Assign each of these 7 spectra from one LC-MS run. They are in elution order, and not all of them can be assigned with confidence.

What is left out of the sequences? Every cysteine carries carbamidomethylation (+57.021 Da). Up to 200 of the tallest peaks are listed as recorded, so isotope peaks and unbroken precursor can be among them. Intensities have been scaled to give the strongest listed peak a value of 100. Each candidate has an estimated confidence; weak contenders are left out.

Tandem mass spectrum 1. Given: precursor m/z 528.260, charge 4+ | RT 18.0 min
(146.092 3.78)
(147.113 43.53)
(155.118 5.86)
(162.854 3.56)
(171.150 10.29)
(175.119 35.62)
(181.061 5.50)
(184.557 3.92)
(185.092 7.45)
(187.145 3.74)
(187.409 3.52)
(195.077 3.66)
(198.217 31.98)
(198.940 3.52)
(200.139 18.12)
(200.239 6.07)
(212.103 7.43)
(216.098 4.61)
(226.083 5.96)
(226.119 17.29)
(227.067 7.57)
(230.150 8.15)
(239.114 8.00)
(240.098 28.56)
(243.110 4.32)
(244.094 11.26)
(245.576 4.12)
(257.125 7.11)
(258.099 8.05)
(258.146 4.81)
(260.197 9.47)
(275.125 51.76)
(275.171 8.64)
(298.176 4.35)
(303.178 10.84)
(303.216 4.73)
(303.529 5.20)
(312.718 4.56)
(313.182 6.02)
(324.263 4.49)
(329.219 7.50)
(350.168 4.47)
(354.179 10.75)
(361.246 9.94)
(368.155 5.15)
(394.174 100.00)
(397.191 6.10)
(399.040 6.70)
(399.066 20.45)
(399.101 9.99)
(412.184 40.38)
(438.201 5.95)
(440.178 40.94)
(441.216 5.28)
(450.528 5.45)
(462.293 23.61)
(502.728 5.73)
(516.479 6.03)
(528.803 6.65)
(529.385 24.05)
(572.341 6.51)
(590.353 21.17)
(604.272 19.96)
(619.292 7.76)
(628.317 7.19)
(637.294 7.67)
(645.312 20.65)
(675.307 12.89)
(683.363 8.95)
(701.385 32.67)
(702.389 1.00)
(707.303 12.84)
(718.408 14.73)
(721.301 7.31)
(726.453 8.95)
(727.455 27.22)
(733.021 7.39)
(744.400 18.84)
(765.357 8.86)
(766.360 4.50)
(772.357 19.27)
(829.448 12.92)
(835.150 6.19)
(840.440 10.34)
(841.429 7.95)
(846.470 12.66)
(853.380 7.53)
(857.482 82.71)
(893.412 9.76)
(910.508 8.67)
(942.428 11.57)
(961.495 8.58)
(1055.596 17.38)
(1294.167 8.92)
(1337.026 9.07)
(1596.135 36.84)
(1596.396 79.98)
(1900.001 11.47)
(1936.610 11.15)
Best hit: HHHPQQQQQDQQQTTIK
Posterior probability: 0.99
Share of listed intensity explained: 32%
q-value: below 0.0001
Assigned peaks: 147.11 y1, 260.20 y2, 361.25 y3, 462.29 y4, 590.35 y5, 718.41 y6, 846.47 y7, 961.50 y8, 275.13 b2, 412.18 b3, 637.29 b5, 765.36 b6, 893.41 b7, 572.34 y5-H2O, 701.39 y6-NH3, 829.45 y7-NH3, 394.17 b3-H2O, 619.29 b5-H2O, 438.20 b7-H2O++, 502.73 b8-NH3++, 354.18 internal-PQQ, 702.39 y6-NH3 iso1, 766.36 b6 iso1

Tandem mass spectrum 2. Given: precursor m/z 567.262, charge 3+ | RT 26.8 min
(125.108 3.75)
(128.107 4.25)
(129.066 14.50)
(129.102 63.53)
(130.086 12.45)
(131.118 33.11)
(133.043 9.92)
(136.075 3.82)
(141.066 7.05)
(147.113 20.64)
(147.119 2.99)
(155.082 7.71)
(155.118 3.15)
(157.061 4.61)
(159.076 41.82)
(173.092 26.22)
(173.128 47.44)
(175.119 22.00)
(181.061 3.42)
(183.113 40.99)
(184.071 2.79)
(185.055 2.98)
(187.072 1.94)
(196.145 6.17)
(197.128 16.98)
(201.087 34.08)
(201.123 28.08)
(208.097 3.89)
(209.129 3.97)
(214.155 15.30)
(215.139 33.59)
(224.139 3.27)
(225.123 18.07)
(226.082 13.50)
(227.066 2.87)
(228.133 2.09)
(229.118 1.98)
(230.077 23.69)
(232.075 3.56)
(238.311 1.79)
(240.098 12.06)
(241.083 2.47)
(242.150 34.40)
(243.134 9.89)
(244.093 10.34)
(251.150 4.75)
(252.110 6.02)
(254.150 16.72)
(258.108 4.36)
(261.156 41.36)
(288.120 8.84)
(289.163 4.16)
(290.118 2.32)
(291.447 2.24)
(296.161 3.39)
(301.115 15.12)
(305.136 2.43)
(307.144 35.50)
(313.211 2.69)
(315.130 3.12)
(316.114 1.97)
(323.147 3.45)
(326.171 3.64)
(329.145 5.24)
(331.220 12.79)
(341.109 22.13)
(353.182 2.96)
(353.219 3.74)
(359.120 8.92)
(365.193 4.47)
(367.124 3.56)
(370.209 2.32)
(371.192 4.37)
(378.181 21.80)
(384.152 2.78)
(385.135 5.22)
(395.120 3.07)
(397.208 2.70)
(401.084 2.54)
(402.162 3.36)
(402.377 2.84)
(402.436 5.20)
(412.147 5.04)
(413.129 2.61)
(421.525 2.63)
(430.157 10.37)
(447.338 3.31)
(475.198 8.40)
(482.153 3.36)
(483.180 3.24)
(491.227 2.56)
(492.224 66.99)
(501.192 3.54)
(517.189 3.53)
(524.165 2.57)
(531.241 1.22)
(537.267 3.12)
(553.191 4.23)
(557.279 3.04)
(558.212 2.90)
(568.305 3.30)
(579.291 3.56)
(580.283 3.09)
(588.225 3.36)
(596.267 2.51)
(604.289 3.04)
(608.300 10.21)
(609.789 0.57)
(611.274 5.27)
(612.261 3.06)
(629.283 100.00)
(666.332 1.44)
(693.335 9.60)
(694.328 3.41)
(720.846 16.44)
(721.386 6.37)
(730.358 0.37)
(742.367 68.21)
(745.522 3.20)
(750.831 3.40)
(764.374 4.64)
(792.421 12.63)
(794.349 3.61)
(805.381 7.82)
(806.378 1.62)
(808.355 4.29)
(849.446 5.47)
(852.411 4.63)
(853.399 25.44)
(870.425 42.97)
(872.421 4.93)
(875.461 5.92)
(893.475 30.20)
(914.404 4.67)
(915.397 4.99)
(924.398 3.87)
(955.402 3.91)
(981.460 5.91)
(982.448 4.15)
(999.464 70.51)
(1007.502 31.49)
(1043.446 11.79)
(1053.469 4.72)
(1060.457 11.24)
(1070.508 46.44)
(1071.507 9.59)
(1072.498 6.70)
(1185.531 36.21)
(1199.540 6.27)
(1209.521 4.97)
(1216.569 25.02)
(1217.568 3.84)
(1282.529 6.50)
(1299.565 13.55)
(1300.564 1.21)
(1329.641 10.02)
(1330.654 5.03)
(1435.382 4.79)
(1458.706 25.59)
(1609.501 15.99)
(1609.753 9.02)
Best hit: ISAENDAEQLHNACK
Posterior probability: 0.99
Share of listed intensity explained: 61%
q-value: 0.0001
Assigned peaks: 147.11 y1, 307.14 y2, 378.18 y3, 492.22 y4, 629.28 y5, 742.37 y6, 870.43 y7, 999.46 y8, 1070.51 y9, 1185.53 y10, 1299.57 y11, 201.12 b2, 129.10 y1-H2O, 130.09 y1-NH3, 290.12 y2-NH3, 475.20 y4-NH3, 853.40 y7-NH3, 981.46 y8-H2O, 982.45 y8-NH3, 183.11 b2-H2O, 254.15 b3-H2O, 612.26 b6-H2O, 596.27 b11-NH3++, 173.13 a2, 141.07 internal-SA-H2O, 159.08 internal-SA, 173.09 internal-AE-CO, 187.07 internal-DA, 201.09 internal-AE, 214.16 internal-QL-CO, 226.08 internal-EN-H2O, 230.08 internal-ND, 232.08 internal-AC, 240.10 internal-EQ-H2O, 242.15 internal-QL, 244.09 internal-EN, 251.15 internal-LH, 252.11 internal-HN, 258.11 internal-EQ, 288.12 internal-SAE, 301.12 internal-NDA, 315.13 internal-AEN, 316.11 internal-DAE, 323.15 internal-HNA, 329.15 internal-AEQ, 341.11 internal-END-H2O, 353.18 internal-EQL-H2O, 359.12 internal-END, 365.19 internal-LHN, 371.19 internal-EQL, 402.16 internal-SAEN, 430.16 internal-AEND, 483.18 internal-HNAC, 133.04 immonium C(cam), 1071.51 y9 iso1, 1300.56 y11 iso1

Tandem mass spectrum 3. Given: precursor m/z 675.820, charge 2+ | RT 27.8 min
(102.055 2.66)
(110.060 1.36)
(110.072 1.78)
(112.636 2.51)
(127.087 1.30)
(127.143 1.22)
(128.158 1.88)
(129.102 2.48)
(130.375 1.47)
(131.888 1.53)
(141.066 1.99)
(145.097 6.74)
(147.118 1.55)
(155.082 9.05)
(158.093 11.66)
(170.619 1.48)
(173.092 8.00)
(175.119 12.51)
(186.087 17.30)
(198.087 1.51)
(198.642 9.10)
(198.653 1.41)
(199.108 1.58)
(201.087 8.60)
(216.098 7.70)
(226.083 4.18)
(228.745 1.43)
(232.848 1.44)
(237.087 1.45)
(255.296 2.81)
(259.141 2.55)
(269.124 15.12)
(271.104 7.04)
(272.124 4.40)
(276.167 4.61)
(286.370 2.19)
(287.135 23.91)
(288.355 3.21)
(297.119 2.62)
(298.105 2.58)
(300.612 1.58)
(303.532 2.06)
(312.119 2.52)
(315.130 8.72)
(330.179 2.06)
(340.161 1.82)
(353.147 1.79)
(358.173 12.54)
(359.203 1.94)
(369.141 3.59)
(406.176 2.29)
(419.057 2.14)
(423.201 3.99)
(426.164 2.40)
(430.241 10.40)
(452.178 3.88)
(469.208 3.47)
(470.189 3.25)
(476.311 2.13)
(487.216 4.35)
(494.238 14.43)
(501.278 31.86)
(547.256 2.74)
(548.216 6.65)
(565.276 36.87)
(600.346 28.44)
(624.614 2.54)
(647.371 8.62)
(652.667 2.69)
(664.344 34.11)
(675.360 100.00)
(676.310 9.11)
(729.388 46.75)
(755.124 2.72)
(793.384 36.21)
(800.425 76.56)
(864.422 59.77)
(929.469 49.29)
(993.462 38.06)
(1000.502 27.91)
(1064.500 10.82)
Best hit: ATNAEAEVAAM[Oxidation]TR
Posterior probability: 0.99
Share of listed intensity explained: 76%
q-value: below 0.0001
Assigned peaks: 175.12 y1, 276.17 y2, 423.20 y3, 494.24 y4, 565.28 y5, 664.34 y6, 793.38 y7, 864.42 y8, 993.46 y9, 1064.50 y10, 173.09 b2, 287.14 b3, 358.17 b4, 487.22 b5, 158.09 y1-NH3, 359.20 y3-CH4SO, 406.18 y3-NH3, 430.24 y4-CH4SO, 501.28 y5-CH4SO, 547.26 y5-H2O, 600.35 y6-CH4SO, 729.39 y7-CH4SO, 800.43 y8-CH4SO, 929.47 y9-CH4SO, 1000.50 y10-CH4SO, 155.08 b2-H2O, 269.12 b3-H2O, 340.16 b4-H2O, 469.21 b5-H2O, 470.19 b5-NH3, 145.10 a2, 259.14 a3, 330.18 a4, 186.09 internal-NA, 198.09 internal-TN-H2O, 201.09 internal-AE, 216.10 internal-TN, 272.12 internal-AEA, 297.12 internal-NAE-H2O, 315.13 internal-NAE, 102.06 immonium E

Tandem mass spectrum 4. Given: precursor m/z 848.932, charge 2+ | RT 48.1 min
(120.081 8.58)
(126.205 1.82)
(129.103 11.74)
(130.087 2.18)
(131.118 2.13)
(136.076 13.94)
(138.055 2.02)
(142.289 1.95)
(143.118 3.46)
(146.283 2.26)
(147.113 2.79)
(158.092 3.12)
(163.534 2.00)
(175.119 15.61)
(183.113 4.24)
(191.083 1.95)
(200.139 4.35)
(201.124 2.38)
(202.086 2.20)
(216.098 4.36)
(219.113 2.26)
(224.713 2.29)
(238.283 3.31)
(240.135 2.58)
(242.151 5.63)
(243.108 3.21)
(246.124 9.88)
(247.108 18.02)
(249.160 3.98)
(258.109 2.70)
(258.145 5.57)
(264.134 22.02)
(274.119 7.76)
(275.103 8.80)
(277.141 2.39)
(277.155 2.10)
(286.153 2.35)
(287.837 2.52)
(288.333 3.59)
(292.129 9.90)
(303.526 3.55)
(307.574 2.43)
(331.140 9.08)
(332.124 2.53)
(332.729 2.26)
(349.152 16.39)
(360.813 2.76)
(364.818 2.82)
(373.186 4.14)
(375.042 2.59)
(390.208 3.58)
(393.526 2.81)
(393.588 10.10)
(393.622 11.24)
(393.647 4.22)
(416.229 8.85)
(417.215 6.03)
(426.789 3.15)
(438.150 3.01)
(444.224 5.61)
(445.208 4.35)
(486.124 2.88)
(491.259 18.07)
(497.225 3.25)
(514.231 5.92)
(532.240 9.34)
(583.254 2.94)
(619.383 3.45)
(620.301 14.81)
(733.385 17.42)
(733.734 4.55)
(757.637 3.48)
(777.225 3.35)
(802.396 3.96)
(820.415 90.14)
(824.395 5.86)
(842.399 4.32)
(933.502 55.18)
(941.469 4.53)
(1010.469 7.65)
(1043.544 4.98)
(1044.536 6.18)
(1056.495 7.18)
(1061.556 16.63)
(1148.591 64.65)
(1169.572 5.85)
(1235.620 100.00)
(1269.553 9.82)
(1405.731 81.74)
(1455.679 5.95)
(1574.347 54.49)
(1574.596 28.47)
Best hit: QYGLSSQLSLETSQR
Posterior probability: 0.99
Share of listed intensity explained: 66%
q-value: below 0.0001
Assigned peaks: 175.12 y1, 390.21 y3, 491.26 y4, 620.30 y5, 733.39 y6, 820.42 y7, 933.50 y8, 1061.56 y9, 1148.59 y10, 1235.62 y11, 1405.73 y13, 292.13 b2, 349.15 b3, 158.09 y1-NH3, 286.15 y2-NH3, 373.19 y3-NH3, 802.40 y7-H2O, 1043.54 y9-H2O, 1044.54 y9-NH3, 274.12 b2-H2O, 275.10 b2-NH3, 331.14 b3-H2O, 332.12 b3-NH3, 444.22 b4-H2O, 445.21 b4-NH3, 532.24 b5-NH3, 264.13 a2, 183.11 internal-LS-H2O, 201.12 internal-LS, 216.10 internal-SQ, 240.14 internal-GLS-H2O, 242.15 internal-QL, 258.15 internal-GLS, 136.08 immonium Y

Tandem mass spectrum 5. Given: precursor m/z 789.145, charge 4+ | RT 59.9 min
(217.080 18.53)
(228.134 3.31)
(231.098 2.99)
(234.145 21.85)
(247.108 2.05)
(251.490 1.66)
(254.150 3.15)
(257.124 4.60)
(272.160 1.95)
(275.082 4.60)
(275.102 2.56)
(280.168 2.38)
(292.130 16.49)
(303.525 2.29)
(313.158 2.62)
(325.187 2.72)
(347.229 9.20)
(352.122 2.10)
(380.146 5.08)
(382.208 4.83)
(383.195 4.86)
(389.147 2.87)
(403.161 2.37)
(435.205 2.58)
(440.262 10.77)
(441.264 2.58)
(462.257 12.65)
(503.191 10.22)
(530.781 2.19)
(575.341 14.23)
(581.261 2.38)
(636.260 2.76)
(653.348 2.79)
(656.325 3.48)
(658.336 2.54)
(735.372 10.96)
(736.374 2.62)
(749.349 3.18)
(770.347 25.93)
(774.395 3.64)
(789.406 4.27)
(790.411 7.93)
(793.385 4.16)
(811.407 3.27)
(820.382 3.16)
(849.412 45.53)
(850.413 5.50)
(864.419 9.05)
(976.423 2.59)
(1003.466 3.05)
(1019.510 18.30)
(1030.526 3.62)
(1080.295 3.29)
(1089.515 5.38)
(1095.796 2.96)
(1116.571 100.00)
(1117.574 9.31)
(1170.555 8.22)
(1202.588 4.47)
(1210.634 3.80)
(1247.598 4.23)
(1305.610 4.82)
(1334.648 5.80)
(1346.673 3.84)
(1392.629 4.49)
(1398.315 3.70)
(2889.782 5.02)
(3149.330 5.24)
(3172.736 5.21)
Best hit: AISEYQQLANHVGLHSASMPGINCLDISK
Posterior probability: 0.90
Share of listed intensity explained: 61%
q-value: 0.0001
Assigned peaks: 234.15 y2, 347.23 y3, 462.26 y4, 575.34 y5, 735.37 y6, 849.41 y7, 1019.51 y9, 1116.57 y10, 1247.60 y11, 1334.65 y12, 272.16 b3, 820.38 b7, 254.15 b3-H2O, 383.20 b4-H2O, 228.13 internal-IN, 257.12 internal-QQ, 275.08 internal-NC, 292.13 internal-YQ, 380.15 internal-SEY, 382.21 internal-PGIN, 389.15 internal-CLD, 503.19 internal-NCLD, 736.37 y6 iso1, 850.41 y7 iso1, 1117.57 y10 iso1

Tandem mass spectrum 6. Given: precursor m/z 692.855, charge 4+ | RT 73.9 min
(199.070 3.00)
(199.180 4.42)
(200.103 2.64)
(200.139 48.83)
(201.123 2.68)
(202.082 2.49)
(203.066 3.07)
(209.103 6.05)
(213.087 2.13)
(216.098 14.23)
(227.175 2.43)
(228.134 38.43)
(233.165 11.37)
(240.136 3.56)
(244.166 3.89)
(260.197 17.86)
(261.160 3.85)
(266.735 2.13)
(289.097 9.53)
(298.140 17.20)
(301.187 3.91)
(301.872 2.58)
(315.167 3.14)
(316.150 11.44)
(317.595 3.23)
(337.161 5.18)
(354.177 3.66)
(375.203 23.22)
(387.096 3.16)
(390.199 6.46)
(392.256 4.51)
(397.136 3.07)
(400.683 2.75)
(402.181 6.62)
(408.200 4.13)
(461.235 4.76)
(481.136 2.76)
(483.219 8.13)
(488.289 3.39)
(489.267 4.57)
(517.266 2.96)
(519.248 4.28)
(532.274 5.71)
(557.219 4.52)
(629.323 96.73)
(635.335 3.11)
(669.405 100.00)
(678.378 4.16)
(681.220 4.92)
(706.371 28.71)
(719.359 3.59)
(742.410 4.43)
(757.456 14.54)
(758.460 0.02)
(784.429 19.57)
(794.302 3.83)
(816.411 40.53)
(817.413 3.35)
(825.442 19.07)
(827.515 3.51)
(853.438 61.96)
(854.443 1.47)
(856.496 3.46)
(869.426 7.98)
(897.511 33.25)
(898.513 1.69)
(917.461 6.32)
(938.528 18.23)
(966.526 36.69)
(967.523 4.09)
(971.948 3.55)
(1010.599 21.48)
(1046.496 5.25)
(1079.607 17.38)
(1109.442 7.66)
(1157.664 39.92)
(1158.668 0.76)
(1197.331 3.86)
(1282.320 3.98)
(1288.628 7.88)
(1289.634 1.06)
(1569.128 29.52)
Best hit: MRYLAAFLLCQLGGKETPTENDIK
Posterior probability: 0.90
Share of listed intensity explained: 34%
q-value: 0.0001
Assigned peaks: 260.20 y2, 489.27 y4, 719.36 y6, 816.41 y7, 917.46 y8, 1046.50 y9, 1288.63 y12, 635.34 b5, 706.37 b6, 853.44 b7, 966.53 b8, 1079.61 b9, 678.38 a6, 825.44 a7, 938.53 a8, 228.13 internal-LGG, 315.17 internal-GKE, 402.18 internal-LCQ, 557.22 internal-PTEND, 817.41 y7 iso1, 854.44 b7 iso1, 967.52 b8 iso1, 1289.63 y12 iso1
Likely also present: DSLLFEECDILIPAANEK/3 at m/z 693.01, with 203.07 b2, 316.15 b3, 390.20 y3, 461.24 y4, 532.27 y5, 629.32 y6, 742.41 y7, 1109.44 b9

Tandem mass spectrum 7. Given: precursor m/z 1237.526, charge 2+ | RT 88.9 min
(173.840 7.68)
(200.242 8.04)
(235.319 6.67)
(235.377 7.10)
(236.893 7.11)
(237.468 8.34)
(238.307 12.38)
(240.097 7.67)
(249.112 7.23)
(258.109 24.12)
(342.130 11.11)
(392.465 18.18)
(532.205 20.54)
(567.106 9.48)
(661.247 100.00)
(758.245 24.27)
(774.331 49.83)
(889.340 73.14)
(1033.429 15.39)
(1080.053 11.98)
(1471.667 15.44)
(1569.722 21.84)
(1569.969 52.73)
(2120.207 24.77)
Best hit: [Gln->pyro-Glu]-QYEQEIQMAAEAPLPDEGDEDL
Posterior probability: 0.60
Other possibilities: something unlisted [0.40]
Assigned peaks: 889.34 y8, 532.21 b4, 661.25 b5, 774.33 b6, 1033.43 b8, 240.10 internal-EQ-H2O, 258.11 internal-EQ, 342.13 internal-PDE

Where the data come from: The sample was obtained from Schistosoma mansoni. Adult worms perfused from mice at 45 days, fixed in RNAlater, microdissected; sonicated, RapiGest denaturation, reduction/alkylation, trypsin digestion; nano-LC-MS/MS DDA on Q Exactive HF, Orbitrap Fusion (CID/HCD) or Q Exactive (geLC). Recorded for this sample: material: esophageal fragment; time: adult, 45 days after mouse infection. The digestion used trypsin.